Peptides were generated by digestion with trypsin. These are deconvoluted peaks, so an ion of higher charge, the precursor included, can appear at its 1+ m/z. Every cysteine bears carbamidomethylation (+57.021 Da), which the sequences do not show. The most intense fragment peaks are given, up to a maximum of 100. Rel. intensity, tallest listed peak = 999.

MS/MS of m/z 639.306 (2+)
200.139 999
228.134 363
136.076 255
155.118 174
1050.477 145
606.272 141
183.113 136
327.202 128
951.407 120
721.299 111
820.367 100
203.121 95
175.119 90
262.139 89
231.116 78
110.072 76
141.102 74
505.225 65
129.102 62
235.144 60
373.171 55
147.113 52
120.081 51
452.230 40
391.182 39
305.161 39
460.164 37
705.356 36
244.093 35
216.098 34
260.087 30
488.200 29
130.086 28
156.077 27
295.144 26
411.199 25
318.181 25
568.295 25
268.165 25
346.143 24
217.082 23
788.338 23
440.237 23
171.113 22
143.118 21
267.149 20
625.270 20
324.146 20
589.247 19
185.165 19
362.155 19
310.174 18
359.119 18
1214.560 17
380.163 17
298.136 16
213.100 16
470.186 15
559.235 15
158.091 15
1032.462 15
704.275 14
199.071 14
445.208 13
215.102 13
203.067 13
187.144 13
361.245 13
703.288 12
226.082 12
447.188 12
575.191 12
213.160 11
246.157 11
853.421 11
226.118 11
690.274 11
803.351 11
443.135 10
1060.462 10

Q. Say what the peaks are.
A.
m/z 147.113: y1
m/z 262.139: y2
m/z 391.182: y3
m/z 505.225: y4
m/z 606.272: y5
m/z 721.299: y6
m/z 820.367: y7
m/z 951.407: y8
m/z 1050.477: y9
m/z 228.134: b2
m/z 327.202: b3
m/z 129.102: y1-H2O
m/z 130.086: y1-NH3
m/z 373.171: y3-H2O
m/z 488.200: y4-NH3
m/z 589.247: y5-NH3
m/z 703.288: y6-H2O
m/z 704.275: y6-NH3
m/z 1032.462: y9-H2O
m/z 310.174: b3-NH3
m/z 200.139: a2
m/z 185.165: internal IV-CO
m/z 199.071: internal DT-H2O
m/z 203.121: internal VM-CO
m/z 213.160: internal IV
m/z 215.102: internal VD
m/z 216.098: internal TN
m/z 217.082: internal DT
m/z 226.082: internal NE-H2O
m/z 231.116: internal VM
m/z 244.093: internal NE
m/z 346.143: internal MVD
m/z 359.119: internal NED
m/z 445.208: internal VMVD
m/z 447.188: internal MVDT
m/z 460.164: internal DTNE

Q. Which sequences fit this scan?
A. NIVMVDTNEDK
Estimated confidence: confident, 99%

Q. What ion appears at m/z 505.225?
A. The m/z 505.225 peak is y4, meaning the last 4 residues (NEDK), charge 1+.